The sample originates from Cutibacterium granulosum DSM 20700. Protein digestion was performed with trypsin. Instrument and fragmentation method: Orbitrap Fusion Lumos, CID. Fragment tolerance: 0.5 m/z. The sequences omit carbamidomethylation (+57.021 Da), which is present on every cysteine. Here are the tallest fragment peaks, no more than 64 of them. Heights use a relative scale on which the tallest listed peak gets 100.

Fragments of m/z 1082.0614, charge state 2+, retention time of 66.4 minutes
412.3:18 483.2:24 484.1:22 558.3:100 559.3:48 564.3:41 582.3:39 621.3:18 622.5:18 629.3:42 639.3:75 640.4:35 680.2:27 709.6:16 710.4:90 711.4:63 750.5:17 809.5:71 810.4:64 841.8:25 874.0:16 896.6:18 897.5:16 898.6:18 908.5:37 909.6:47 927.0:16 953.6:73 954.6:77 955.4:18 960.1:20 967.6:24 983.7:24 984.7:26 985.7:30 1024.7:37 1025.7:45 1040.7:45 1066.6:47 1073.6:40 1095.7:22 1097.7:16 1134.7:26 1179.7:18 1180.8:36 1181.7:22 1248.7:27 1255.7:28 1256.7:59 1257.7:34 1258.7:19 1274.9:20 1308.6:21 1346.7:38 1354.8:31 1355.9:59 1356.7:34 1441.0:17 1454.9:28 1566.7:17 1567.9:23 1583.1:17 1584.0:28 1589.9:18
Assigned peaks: 558.3 (y5); 629.3 (y6); 896.6 (y9); 953.6 (y10); 1024.7 (y11); 1095.7 (y12); 1255.7 (y13); 1354.8 (y14); 483.2 (b4); 582.3 (b5); 639.3 (b6); 710.4 (b7); 809.5 (b8); 908.5 (b9); 564.3 (b5-H2O); 621.3 (b6-H2O); 559.3 (y5 isotope); 640.4 (b6 isotope)
Potential peptides: {"[Gln->pyro-Glu]-QLEEVGAVVCAAGPGLAPADKK": "99%"}
Formula: C94H155N25O31S
Calculated mass: 2162.1042 Da
Intensity explained: 38%
Backbone bonds with an ion: 12 of 21
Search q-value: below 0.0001
Residues whose order the peaks leave open: Q1-E4, P14-L16, P18-K22